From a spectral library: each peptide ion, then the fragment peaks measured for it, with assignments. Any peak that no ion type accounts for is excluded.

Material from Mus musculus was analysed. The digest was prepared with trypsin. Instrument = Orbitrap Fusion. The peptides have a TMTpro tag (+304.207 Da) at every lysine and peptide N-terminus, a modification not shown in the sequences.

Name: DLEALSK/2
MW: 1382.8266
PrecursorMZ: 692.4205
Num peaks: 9
420.243 87 b1
451.320 44 y1
533.328 63 b2
538.353 92 y2
634.376 29 a3
651.436 35 y3
662.369 76 b3
733.408 100 b4
846.495 57 b5
How sure: 99%

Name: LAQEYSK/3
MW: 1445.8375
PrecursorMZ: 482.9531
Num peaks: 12
136.076 100 Y immonium
305.215 21 tag ion
390.305 16 a1
418.300 87 b1
451.321 39 y1
489.337 75 b2
538.354 63 y2
589.400 12 a3
617.396 49 b3
701.418 11 y3
718.444 20 a4
746.439 30 b4
How sure: 98%